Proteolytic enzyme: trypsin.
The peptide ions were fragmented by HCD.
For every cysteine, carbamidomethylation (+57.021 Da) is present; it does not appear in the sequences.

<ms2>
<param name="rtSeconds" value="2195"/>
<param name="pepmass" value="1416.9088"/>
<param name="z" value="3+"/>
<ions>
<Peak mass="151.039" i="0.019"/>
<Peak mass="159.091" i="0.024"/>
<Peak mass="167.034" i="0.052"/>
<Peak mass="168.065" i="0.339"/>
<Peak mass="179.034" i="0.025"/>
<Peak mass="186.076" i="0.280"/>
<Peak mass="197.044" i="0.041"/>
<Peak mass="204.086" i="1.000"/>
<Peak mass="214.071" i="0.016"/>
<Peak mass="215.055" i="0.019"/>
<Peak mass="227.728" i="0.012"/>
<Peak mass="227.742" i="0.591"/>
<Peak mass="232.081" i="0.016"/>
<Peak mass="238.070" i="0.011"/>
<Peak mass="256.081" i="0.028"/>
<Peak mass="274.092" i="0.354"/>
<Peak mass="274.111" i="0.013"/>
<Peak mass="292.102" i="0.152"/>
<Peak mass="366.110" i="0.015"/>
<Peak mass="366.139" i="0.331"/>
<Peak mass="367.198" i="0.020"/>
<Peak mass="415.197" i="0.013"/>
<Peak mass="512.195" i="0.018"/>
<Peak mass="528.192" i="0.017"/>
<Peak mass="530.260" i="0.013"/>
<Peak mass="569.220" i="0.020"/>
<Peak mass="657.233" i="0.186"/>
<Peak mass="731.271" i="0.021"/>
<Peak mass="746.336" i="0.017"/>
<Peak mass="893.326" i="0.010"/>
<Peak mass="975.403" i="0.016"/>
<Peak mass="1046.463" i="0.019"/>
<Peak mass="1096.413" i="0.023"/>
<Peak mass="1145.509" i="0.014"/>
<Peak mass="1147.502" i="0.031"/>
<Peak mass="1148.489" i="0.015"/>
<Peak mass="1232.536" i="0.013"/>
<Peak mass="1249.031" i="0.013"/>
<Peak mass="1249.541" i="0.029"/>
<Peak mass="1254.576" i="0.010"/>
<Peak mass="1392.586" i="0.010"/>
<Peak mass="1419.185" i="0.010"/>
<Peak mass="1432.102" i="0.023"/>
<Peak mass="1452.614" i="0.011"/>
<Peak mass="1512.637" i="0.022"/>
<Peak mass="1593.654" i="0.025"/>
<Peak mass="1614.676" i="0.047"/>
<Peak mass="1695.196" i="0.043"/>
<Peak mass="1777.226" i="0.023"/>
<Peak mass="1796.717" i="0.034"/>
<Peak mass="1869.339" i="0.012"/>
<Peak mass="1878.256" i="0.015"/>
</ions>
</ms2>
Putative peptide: LDWLGNCSGLNDESYGYK with an N-glycan of about 2158 Da, composition not settled, 90%
Annotation: imm(W) = 159.091, HexNAc-2H2O oxonium = 168.065, HexNAc-H2O oxonium = 186.076, HexNAc oxonium = 204.086, NeuAc-H2O oxonium = 274.092, NeuAc oxonium = 292.102, HexHexNAc oxonium = 366.139, y3 = 367.198, b3 = 415.197, Hex2HexNAc oxonium = 528.192, y4 = 530.260, HexHexNAcNeuAc oxonium = 657.233, y6 = 746.336, y8 = 975.403, y10 = 1145.509, Y1++ = 1147.502, y11 = 1232.536, Y2++ = 1249.031, Y2++ 13C = 1249.541